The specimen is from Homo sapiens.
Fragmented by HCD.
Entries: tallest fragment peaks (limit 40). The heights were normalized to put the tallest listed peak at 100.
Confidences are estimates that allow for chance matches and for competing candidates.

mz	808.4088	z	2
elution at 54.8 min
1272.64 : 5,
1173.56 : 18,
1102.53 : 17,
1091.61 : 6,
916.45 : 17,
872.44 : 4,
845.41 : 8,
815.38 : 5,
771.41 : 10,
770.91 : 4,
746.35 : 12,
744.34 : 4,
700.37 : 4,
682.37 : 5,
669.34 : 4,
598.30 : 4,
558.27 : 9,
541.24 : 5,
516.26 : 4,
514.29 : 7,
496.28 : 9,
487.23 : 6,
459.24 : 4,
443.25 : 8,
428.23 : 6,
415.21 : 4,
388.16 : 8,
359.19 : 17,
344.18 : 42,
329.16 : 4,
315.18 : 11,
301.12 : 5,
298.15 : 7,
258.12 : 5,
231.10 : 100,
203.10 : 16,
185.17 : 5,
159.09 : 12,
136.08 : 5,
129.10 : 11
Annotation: 359.19 y3+, 746.35 y6+, 845.41 y7+, 916.45 y8+, 1102.53 y9+, 1173.56 y10+, 1272.64 y11+, 231.10 b2+, 344.18 b3+, 443.25 b4+, 514.29 b5+, 700.37 b6+, 771.41 b7+, 496.28 b5-H2O+, 203.10 a2+, 258.12 int(AW), 315.18 int(WK), 329.16 int(AWA), 388.16 int(SNW), 428.23 int(VAWA), 487.23 int(VSNW), 516.26 int(SNWK), 159.09 immonium W
Proposed peptides:
#1 TELVAWAVSNWKPD (99%)
Modifications: none | Elemental formula: C75H110N18O22 | Matched intensity: 79% | Bond coverage: 8 of 13 | Observed mass: 1614.803 Da